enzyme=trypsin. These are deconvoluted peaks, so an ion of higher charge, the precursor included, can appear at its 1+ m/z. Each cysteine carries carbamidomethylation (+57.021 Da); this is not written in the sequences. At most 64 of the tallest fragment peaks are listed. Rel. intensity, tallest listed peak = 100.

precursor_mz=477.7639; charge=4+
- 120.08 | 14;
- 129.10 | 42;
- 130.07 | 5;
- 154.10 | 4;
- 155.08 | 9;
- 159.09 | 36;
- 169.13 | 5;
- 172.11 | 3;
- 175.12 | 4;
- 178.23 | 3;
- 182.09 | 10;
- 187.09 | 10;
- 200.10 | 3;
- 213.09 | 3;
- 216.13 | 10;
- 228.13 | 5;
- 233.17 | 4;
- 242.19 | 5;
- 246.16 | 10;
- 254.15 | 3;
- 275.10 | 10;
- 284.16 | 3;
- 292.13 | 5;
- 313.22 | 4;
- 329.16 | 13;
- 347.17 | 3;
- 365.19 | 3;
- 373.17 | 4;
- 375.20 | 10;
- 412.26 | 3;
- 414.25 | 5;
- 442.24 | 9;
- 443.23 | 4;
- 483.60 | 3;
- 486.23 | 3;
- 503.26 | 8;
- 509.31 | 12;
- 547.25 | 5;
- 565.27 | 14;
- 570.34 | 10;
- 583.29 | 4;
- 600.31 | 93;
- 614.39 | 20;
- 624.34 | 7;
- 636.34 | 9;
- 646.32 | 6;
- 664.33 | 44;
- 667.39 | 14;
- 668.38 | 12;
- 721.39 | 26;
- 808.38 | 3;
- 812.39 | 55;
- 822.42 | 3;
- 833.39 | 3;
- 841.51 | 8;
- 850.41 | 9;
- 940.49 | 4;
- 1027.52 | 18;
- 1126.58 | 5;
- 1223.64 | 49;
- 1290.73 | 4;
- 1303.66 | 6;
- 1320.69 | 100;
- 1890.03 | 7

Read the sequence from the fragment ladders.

From precursor m/z 477.7639 and charge 4+, the neutral mass comes to 1907.026 Da.

Start at 19.018 (water plus a proton) and follow the y series from the C-terminus:
y1 175.12: +156.10 = R
y2 246.16: +71.04 = A
y3 375.20: +129.04 = E
y4 503.26: +128.06 = Q
y5 600.31: +97.05 = P
y7 812.39: +212.08 = a gap, perhaps D + P
y8 940.49: +128.10 = K
y9 1027.52: +87.03 = S
y10 1126.58: +99.06 = V
y11 1223.64: +97.06 = P
y12 1320.69: +97.05 = P
From the last y ion to the intact peptide (MH+): 587.34 = an unread stretch

Starting from a proton (1.007), the b series reads from the N-terminus:
b2 200.10: +199.09 = a gap, perhaps A + Q
b3 347.17: +147.07 = F

The complement of y 1320.69 lies 241.18 from b 347.17: a gap, perhaps K + L/I

From these steps alone: <199.09>F<241.18>PPVSK<212.08>PQEAR.

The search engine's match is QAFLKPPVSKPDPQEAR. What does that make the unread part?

- QA: calculated 199.096, observed 199.09
- LK: calculated 241.179, observed 241.18
- PD: calculated 212.080, observed 212.08
Whole peptide: calculated 1907.026 Da, measured 1907.026.

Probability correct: 0.99
Assigned peaks: y(12) (1320.69); y(5) (600.31); y(7) (812.39); y(11) (1223.64); y(9) (1027.52); b(6)-H2O (667.39); Imm-F (120.08); b(3)-H2O (329.16); b(6)-NH3 (668.38); internal PPVSK (509.31); internal SK (216.13); y(3) (375.20); b(2)-H2O (182.09); b(5)-H2O (570.34); y(2) (246.16); b(4)-H2O (442.24); y(4) (503.26); internal PVSKPD (624.34); y(12)-NH3 (1303.66); internal LK (242.19); y(10) (1126.58); y(1) (175.12); b(12)-H2O (1290.73); y(5)-NH3 (583.29); y(8) (940.49); internal PVSK (412.26); a(2) (172.11); internal PVS (284.16); y(4)-NH3 (486.23); internal PD (213.09); y(13) 3+ (483.60); b(3) (347.17); b(2) (200.10)